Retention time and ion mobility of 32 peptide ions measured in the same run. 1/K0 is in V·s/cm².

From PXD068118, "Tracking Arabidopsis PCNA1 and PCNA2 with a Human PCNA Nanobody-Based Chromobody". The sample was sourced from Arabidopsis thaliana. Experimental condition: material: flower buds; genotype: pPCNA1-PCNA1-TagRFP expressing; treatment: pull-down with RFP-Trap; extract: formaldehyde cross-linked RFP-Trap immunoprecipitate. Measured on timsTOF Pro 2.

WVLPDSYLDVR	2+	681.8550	67.1	0.942
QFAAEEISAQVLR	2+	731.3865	55.1	0.951
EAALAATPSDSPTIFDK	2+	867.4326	45.9	1.067
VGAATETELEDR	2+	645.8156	16.9	0.924
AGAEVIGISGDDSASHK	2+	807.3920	21.7	1.095
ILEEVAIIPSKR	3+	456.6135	43.5	0.789
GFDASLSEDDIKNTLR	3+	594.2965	46.0	0.857
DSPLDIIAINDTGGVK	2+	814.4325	67.4	1.026
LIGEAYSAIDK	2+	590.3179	32.3	0.888
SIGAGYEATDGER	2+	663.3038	15.6	0.924
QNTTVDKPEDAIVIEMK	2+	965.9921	41.7	1.130
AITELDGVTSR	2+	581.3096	28.5	0.867
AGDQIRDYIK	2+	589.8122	23.6	0.902
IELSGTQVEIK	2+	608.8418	37.9	0.917
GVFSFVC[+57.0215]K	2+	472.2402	47.7	0.797
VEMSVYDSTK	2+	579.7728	21.0	0.879
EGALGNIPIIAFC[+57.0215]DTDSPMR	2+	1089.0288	73.9	1.180
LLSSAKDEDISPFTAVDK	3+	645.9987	46.0	0.845
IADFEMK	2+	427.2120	27.0	0.777
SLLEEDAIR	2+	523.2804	34.5	0.832
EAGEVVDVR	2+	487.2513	17.7	0.802
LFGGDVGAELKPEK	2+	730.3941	37.6	1.016
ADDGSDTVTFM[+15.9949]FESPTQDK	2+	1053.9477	45.8	1.174
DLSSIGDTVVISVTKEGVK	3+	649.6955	67.2	0.931
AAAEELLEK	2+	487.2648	24.4	0.784
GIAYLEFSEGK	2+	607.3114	48.2	0.911
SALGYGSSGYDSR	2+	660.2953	17.6	0.928
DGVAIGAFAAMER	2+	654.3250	57.4	0.933
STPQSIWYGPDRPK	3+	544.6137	29.9	0.794
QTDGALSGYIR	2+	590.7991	30.9	0.893
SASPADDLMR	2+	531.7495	24.7	0.803
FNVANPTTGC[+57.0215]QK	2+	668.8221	20.3	0.918